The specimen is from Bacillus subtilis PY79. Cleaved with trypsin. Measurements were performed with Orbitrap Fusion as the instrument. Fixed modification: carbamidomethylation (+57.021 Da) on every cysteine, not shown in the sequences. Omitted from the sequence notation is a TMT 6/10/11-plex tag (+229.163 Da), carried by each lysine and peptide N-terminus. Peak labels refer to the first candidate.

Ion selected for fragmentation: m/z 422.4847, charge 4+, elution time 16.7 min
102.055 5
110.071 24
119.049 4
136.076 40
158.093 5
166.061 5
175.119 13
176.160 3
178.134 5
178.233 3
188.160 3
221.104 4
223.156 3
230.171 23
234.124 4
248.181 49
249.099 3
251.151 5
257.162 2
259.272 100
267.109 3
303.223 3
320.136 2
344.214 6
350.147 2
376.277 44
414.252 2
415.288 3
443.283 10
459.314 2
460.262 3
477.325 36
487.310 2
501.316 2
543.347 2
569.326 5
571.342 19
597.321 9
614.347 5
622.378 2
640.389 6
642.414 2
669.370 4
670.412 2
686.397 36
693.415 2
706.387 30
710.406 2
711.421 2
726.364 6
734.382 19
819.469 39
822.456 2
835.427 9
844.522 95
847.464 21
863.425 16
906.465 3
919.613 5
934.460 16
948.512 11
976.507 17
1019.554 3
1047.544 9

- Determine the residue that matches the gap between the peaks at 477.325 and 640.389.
  A residue mass of 163.063, that of tyrosine (Y), matches the observed gap of 163.064.

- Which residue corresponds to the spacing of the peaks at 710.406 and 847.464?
  Here the gap is 137.058, a match for histidine (H) with its residue mass of 137.059.

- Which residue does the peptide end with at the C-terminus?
  Lysine (K)

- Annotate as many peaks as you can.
  102.055 = imm(E), 110.071 = imm(H), 136.076 = imm(Y), 230.171 = whole tag, 376.277 = y1, 459.314 = y2-18, 477.325 = y2, 622.378 = y3-18, 640.389 = y3, 693.415 = y4-18, 710.406 = b4, 711.421 = y4, 819.469 = a5, 822.456 = y5-18, 847.464 = b5, 948.512 = a6, 976.507 = b6, 1019.554 = a7, 1047.544 = b7

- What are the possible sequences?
  1. IHTEHEAYTK: 99%

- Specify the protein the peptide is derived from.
  Putative Rieske 2Fe-2S iron-sulfur protein YhfW (yhfW, O07622), residues 143 to 152.